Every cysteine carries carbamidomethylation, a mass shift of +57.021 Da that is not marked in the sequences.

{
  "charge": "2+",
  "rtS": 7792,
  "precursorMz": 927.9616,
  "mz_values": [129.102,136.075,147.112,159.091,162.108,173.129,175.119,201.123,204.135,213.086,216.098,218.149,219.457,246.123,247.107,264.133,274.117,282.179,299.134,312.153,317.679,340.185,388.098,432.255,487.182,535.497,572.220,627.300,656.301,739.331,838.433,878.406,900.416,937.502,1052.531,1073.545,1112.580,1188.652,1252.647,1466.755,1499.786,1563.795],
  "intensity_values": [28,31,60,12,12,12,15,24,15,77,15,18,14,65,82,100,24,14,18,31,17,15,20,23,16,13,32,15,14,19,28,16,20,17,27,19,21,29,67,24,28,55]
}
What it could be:
1. QYPDVSLDVSM(ox)LSSLGK 99%
Chemical formula: C80H131N19O29S
Calculated monoisotopic mass: 1853.9081 Da
Share of listed intensity explained: 54%
Bonds covered: 7 of 16
Protein: Bromodomain-containing protein 9 (Brd9, Q3UQU0)
Protein's organism: Mus musculus
Residues whose order the peaks leave open: Q1-Y2, P3-V5, S6-L7, S10-L15
Fragment ions: 129.102: y1-H2O | 136.075: imm Y | 147.112: y1 | 173.129: internal SL-CO | 201.123: internal SL | 204.135: y2 | 213.086: internal PD | 264.133: a2 | 274.117: b2-H2O | 487.182: b4-NH3 | 627.300: internal PDVSLD | 838.433: y8 | 900.416: b8-H2O | 937.502: y9 | 1052.531: y10 | 1188.652: y12-CH4SO | 1252.647: y12 | 1563.795: y15

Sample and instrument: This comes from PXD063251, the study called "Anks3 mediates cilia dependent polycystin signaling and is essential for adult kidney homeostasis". Organism: Mus musculus. Sample conditions: strain: Pkd1 flox/flox; Pax8rtTA; TetOCre; material: primary kidney cell culture; extract: anti-Anks3 immunoprecipitate, 75 kDa gel band. Digestion: trypsin. These spectra were measured on Q Exactive Plus.